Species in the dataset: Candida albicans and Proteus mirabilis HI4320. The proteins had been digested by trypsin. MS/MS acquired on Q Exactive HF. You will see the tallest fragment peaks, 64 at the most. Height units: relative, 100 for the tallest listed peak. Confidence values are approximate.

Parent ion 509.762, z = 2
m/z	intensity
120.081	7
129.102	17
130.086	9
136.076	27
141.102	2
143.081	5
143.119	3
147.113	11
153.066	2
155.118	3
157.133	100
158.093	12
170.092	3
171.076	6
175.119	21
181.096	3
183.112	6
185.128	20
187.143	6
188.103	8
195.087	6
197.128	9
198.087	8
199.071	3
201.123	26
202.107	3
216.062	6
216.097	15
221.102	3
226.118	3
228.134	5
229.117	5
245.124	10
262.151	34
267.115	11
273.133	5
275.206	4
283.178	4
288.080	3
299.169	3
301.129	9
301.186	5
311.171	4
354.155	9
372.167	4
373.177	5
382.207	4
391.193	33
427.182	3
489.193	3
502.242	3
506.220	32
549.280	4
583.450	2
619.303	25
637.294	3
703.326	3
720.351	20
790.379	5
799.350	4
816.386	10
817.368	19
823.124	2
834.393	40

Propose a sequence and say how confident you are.
AINTIDESR
Probability: 99%

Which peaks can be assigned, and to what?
[(157.133, "a2"), (158.093, "y1-NH3"), (175.119, "y1"), (185.128, "b2"), (188.103, "int(NT-CO)"), (198.087, "int(NT-H2O)"), (201.123, "int(ID-CO)"), (216.097, "int(NT)"), (228.134, "int(IN)"), (229.117, "int(ID)"), (245.124, "y2-NH3"), (262.151, "y2"), (299.169, "b3"), (382.207, "b4-H2O"), (391.193, "y3"), (489.193, "y4-NH3"), (506.220, "y4"), (619.303, "y5"), (703.326, "y6-NH3"), (720.351, "y6"), (816.386, "y7-H2O"), (817.368, "y7-NH3"), (834.393, "y7")]

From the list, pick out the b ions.
b2 and b3.

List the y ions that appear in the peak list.
y1, y2, y3, y4, y5, y6 and y7.

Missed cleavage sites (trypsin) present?
Zero.